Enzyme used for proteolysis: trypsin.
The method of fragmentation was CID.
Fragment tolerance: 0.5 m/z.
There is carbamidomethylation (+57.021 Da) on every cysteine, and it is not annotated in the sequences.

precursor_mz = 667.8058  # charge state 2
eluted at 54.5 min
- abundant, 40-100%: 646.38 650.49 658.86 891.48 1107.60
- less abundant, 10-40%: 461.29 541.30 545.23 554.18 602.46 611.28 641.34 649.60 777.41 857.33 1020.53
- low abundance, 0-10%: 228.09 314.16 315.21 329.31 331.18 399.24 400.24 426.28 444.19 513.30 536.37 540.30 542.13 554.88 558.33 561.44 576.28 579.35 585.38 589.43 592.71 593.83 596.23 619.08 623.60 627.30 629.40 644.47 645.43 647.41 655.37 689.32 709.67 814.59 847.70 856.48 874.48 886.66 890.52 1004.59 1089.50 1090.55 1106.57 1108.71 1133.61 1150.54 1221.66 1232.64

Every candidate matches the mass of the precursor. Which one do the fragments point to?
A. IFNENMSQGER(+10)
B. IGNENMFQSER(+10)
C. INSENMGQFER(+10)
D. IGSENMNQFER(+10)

Option: C; peptide: INSENMGQFER(+10). The b and y ion matches total 4 for A, 6 for B, 18 for C and 7 for D.

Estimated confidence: firm, 99%
Labelled peaks:
m/z 314.16: y2
m/z 461.29: y3
m/z 589.43: y4
m/z 646.38: y5
m/z 777.41: y6
m/z 891.48: y7
m/z 1020.53: y8
m/z 1107.60: y9
m/z 554.18: y9++
m/z 1221.66: y10
m/z 611.28: y10++
m/z 228.09: b2
m/z 558.33: b5
m/z 689.32: b6
m/z 874.48: b8
m/z 1150.54: b10
m/z 629.40: y5-NH3
m/z 1089.50: y9-H2O
m/z 545.23: y9-H2O++
m/z 602.46: y10-H2O++
m/z 426.28: b4-H2O
m/z 540.30: b5-H2O
m/z 541.30: b5-NH3
m/z 856.48: b8-H2O
m/z 857.33: b8-NH3
m/z 1133.61: b10-NH3
m/z 658.86: prec-H2O++
m/z 542.13: b5-NH3 iso1
m/z 647.41: y5 iso1
m/z 1108.71: y9 iso1